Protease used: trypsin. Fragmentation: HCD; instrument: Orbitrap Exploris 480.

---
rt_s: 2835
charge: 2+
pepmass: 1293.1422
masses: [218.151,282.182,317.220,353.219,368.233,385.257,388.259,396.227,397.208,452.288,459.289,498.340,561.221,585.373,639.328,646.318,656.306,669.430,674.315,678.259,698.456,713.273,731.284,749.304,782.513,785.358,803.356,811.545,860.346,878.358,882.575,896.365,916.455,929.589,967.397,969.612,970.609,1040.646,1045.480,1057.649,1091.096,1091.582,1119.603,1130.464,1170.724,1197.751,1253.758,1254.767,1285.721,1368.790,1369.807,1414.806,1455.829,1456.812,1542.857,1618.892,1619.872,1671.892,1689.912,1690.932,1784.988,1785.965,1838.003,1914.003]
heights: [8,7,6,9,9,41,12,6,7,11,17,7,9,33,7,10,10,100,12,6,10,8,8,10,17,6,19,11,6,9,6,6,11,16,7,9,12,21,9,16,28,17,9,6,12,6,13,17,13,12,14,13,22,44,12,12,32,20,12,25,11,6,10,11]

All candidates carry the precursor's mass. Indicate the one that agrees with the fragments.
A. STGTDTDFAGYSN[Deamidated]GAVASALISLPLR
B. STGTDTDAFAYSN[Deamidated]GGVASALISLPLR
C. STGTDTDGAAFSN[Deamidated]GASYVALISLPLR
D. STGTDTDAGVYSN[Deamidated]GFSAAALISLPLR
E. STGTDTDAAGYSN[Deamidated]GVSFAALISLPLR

STGTDTDAFAYSN[Deamidated]GGVASALISLPLR (B).

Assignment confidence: confident, 99%
Interpreted peaks: y3 385.257, y5 585.373, y15 1455.829, y10 1040.646, y17-H2O 1671.892, y13 isotope 1254.767, y13 1253.758, y17 1689.912, y14 1368.790, y16 1618.892, y7 811.545, y6 698.456, b8 749.304, y9 969.612, b9-H2O 878.358, y3-NH3 368.233, b8-H2O 731.284, y4 498.340, b10 967.397, b9 896.365, b7 678.259, y8 882.575, b11 1130.464